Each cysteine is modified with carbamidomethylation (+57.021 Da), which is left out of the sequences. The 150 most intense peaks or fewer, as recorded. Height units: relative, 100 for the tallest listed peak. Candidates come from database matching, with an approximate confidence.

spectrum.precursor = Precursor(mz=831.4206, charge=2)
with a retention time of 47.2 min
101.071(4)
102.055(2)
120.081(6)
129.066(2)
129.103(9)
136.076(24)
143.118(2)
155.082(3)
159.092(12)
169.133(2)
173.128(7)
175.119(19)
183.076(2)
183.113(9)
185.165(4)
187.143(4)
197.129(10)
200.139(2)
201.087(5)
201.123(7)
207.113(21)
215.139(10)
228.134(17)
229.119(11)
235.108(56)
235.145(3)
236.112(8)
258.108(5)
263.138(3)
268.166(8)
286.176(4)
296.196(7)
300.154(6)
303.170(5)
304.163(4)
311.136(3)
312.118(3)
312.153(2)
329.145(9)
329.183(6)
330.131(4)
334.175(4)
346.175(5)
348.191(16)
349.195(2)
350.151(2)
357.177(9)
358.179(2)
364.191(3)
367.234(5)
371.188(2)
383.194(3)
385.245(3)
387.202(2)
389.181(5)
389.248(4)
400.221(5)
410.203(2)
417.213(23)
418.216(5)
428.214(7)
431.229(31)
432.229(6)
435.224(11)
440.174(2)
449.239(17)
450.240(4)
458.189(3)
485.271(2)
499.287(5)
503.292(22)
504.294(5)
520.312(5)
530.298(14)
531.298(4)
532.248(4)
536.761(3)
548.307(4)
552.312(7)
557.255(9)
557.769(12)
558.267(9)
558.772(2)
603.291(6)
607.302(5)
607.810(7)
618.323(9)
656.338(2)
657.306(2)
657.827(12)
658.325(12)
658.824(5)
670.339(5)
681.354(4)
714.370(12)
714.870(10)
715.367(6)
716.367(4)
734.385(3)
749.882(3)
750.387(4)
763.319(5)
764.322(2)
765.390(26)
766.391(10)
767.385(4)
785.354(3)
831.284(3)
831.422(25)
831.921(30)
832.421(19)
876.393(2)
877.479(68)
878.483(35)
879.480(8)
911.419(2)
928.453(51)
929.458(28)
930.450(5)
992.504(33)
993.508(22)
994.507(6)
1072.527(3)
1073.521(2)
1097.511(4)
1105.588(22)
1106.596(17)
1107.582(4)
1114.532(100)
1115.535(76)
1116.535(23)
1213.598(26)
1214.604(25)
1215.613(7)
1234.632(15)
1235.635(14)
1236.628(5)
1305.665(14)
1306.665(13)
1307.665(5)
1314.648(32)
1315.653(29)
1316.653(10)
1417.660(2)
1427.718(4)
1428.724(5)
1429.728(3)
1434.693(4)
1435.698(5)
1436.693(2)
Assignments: 1114.53 [y8], 1115.54 [y8+i], 235.11 [b2], 928.45 [y7], 1314.65 [y10], 431.23 [b4-H2O], 831.92 [p^2+i], 1315.65 [y10+i], 929.46 [y7+i], 765.39 [y6], 1213.60 [y9], 1214.60 [y9+i], 831.42 [p^2], 136.08 [immonium Y], 1116.54 [y8+2i], 503.29 [y4], 207.11 [a2], 175.12 [y1], 832.42 [p^2+2i], 449.24 [b4], 348.19 [b3], 530.30 [b5-H2O], 658.33 [y10^2+i], 557.77 [y8^2], 159.09 [immonium W], 657.83 [y10^2], 714.37 [y11^2], 766.39 [y6+i], 714.87 [y11^2+i], 197.13 [internal IT-H2O], 215.14 [internal IT], 1316.65 [y10+2i], 558.27 [y8^2+i], 183.11 [internal TV-H2O], 618.32 [y5], 236.11 [b2+i], 268.17 [internal AIT-H2O], 173.13 [internal TV-CO], 607.81 [y9^2+i], 1215.61 [y9+2i], 201.12 [internal TV], 120.08 [immonium F], 432.23 [b4-H2O+i], 329.18 [internal AKE], 715.37 [y11^2+2i], 504.29 [y4+i], 607.30 [y9^2], 520.31 [a5], 658.82 [y10^2+2i], 304.16 [y2], 548.31 [b5], 286.18 [internal AIT], 450.24 [b4+i], 1097.51 [y8-NH3], 187.14 [internal IT-CO], 750.39 [y12^2+i], 531.30 [b5-H2O+i], 383.19 [y6^2], 734.39 [b6], 749.88 [y12^2], 385.25 [internal AITV], 102.06 [immonium E], 911.42 [y7-NH3], 558.77 [y8^2+2i], 200.14 [internal AK], 387.20 [internal TVW], 350.15 [internal WY], 349.20 [b3+i]
Candidate sequences: {"YAITVWYFDAKER": "secure, 99%"}
PTMs: none | Formula: C80H112N18O21 | Source protein: Prolyl hydroxylase EGLN2 (EGLN2, Q96KS0) | Protein's organism: Homo sapiens | Neutral mass: 1660.827 Da | Residues the ladder does not order: A10-K11

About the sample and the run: The sample under study is from Homo sapiens. Digestion protease: trypsin. For these spectra the fragmentation method was HCD.